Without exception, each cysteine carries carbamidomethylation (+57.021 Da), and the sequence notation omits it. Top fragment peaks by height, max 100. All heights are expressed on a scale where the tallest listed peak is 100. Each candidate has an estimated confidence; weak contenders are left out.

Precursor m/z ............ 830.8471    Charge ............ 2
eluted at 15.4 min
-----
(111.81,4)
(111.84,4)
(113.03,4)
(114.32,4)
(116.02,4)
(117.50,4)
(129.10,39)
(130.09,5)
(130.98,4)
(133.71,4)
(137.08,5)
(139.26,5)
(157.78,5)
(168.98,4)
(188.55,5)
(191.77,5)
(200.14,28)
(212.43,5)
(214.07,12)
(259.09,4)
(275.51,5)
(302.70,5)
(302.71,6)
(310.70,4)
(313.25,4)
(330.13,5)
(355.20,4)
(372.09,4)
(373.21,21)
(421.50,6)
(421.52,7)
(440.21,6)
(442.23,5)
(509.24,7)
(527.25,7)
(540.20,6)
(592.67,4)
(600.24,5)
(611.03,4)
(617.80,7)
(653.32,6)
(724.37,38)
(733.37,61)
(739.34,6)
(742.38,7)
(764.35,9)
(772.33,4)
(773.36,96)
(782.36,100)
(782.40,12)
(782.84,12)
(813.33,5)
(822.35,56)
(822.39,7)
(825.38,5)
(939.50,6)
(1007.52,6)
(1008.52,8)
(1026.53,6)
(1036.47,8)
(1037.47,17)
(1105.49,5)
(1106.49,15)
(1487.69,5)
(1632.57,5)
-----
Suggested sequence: EEAKS(+79.97)PAEAKS(+79.97)PEK
Est. probability: 0.99
Modifications: phosphorylation on S5 and phosphorylation on S11
Theoretical neutral mass: 1659.6794 Da
Mass error: +0.1 ppm
Intensity explained: 16%
Bond coverage: 6 of 13
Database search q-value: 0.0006
Protein match: Neurofilament heavy polypeptide (NEFH, P12036)
Species: Homo sapiens
Precursor neutral mass: 1659.680 Da
Residues the ladder does not order: K4-S5, P6-E8, A9-K10, P12-K14
Labelled peaks: 373.21 -> y3; 540.20 -> y4; 739.34 -> y6; 1036.47 -> y9; 259.09 -> b2; 330.13 -> b3; 129.10 -> y1-H2O; 130.09 -> y1-NH3; 355.20 -> y3-H2O; 442.23 -> y4-H3PO4; 1105.49 -> y10-H3PO4; 440.21 -> b4-H2O; 527.25 -> b5-H3PO4

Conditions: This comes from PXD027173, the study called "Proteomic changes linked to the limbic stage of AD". In terms of species, the sample is from Homo sapiens. For digestion, trypsin was used. These are HCD spectra acquired on Q Exactive HF.